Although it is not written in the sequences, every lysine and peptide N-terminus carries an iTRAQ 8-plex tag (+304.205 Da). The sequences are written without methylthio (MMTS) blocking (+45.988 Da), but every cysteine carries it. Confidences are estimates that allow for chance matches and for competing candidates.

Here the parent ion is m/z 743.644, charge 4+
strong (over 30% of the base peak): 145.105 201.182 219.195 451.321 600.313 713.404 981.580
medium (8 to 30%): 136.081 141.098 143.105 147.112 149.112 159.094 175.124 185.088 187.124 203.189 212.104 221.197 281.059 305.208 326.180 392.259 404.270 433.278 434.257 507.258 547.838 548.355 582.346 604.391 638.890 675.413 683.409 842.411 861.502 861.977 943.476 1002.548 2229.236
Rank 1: KEDLISAFGTDDQTEICK [strong, 90%]
Molecular formula: C107[13C]21H211N30[15N]3O42S2; Share of listed intensity explained: 34%; Protein match: Ribosome maturation protein SBDS (SBDS, Q9Y3A5); Residues: 68-85; Organism: Homo sapiens; Observed mass: 2970.547 Da
Fragment annotation: 451.321 y1, 547.838 b4(2+), 600.313 y2, 638.890 b6-H2O(2+), 683.409 b7(2+), 713.404 y3, 943.476 y5, 981.580 b3

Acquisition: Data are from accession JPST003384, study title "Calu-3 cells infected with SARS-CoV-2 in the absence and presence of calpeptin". The sample is from Homo sapiens. Sample details: strain: Calu-3; material: cells. Enzyme: trypsin. MS used: TripleTOF 5600.